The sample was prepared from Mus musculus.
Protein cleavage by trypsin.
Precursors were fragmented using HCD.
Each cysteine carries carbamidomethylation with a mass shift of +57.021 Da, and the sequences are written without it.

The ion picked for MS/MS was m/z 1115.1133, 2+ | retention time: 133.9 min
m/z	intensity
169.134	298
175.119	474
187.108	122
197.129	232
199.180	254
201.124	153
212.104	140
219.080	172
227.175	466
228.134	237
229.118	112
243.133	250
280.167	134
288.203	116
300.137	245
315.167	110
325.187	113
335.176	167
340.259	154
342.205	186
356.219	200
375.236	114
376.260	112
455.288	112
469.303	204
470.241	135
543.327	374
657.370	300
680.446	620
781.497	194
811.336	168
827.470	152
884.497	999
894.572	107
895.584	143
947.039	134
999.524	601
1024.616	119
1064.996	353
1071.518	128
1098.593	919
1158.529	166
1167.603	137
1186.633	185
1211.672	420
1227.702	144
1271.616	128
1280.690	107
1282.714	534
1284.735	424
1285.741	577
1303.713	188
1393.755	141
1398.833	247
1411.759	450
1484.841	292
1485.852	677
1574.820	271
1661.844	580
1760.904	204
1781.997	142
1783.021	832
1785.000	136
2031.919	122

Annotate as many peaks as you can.
y1 175.119
internal VS 187.108
a2 199.180
internal SL 201.124
internal NP 212.104
b2 227.175
internal IN 228.134
internal EV 229.118
internal LE 243.133
y2 288.203
internal INP 325.187
b3 340.259
internal LEV 342.205
internal LLE 356.219
y3 375.236
internal LLEV 455.288
b4 469.303
y5 543.327
y6 657.370
y8 827.470
y9 884.497
y10 999.524
y11 1098.593
y12 1211.672
y13 1282.714
y14-18 1393.755
y14 1411.759
y15 1574.820
y16 1661.844

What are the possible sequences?
- LLLEVSYEAIVDGGINPASLR - 0.99

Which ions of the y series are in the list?
y1, y2, y3, y5, y6, y8, y9, y10, y11, y12, y13, y14, y15 and y16.

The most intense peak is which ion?
Peak m/z 884.497 -> y9: the last 9 residues (GGINPASLR), charge 1+.

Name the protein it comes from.
Fatty acid synthase (Fasn, P19096), residues 81 to 101.